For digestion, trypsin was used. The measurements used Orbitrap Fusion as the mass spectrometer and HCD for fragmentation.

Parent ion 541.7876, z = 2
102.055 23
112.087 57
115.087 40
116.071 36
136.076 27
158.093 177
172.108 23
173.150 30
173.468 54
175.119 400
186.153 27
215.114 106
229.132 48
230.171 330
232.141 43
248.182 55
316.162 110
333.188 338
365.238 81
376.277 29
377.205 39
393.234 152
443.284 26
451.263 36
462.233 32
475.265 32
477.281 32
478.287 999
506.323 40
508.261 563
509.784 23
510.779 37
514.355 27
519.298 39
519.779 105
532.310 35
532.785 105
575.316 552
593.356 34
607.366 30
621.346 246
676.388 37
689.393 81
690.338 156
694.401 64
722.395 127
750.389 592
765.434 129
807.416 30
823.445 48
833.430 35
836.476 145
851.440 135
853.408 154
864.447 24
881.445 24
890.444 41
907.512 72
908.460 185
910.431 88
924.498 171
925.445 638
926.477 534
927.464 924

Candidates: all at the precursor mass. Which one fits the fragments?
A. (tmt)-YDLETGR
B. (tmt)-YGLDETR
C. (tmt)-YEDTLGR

A; (tmt)-YDLETGR.

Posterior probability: 0.99
Fragment ions: {"y1": 175.119, "y2": 232.141, "y3": 333.188, "y4": 462.233, "y5": 575.316, "y6": 690.338, "b1": 393.234, "b2": 508.261, "b3": 621.346, "b4": 750.389, "b5": 851.440, "b6": 908.460, "y1-NH3": 158.093, "y2-NH3": 215.114, "y3-NH3": 316.162, "b5-H2O": 833.430, "b6-H2O": 890.444, "a1": 365.238, "a3": 593.356, "a4": 722.395, "a5": 823.445, "parent-H2O++": 532.785, "Imm-E": 102.055, "Imm-R-NH3": 112.087, "Imm-Y": 136.076, "cleaved tag": 230.171}